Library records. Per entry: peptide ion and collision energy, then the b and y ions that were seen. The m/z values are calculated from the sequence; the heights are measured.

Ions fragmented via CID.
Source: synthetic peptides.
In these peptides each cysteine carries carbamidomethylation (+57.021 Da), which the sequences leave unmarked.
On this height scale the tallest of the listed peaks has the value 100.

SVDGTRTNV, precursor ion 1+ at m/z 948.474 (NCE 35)
616.305,4 "b(6)+"
647.347,100 "y(6)+"
717.353,2 "b(7)+"
762.374,2 "y(7)+"
831.396,4 "b(8)+"

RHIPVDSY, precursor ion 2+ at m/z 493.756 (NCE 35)
182.081,16 "y(1)+"
252.656,3 "b(4)++"
269.113,16 "y(2)+"
294.167,8 "b(2)+"
302.190,2 "b(5)++"
359.703,14 "b(6)++"
384.140,6 "y(3)+"
403.219,45 "b(7)++"
407.251,100 "b(3)+"
415.706,1 "y(7)++"
483.209,3 "y(4)+"
504.304,2 "b(4)+"
580.261,81 "y(5)+"
603.373,15 "b(5)+"
693.345,8 "y(6)+"
718.399,23 "b(6)+"
805.432,11 "b(7)+"

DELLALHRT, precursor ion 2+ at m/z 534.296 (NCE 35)
245.077,38 "b(2)+"
263.658,1 "y(4)++"
276.167,12 "y(2)+"
299.177,4 "y(5)++"
355.719,13 "y(6)++"
358.161,49 "b(3)+"
412.261,28 "y(7)++"
413.226,53 "y(3)+"
471.245,18 "b(4)+"
474.767,77 "b(8)++"
476.782,15 "y(8)++"
526.310,44 "y(4)+"
542.282,9 "b(5)+"
597.347,100 "y(5)+"
655.366,7 "b(6)+"
710.431,51 "y(6)+"
792.425,12 "b(7)+"
823.515,11 "y(7)+"
948.526,1 "b(8)+"

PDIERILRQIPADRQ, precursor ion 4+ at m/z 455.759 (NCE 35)
213.087,2 "b(2)+"
293.651,6 "y(5)++"
303.178,3 "y(2)+"
306.161,2 "b(5)++"
374.552,5 "b(9)+++"
412.247,7 "b(10)+++"
418.204,2 "y(3)+"
419.245,3 "b(7)++"
444.598,10 "b(11)+++"
489.242,5 "y(4)+"
497.296,3 "b(8)++"
498.955,4 "y(12)+++"
506.619,4 "b(13)+++"
536.650,42 "y(13)+++"
561.325,4 "b(9)++"
574.992,100 "y(14)+++"
586.294,8 "y(5)+"
605.357,3 "y(10)++"
617.867,12 "b(10)++"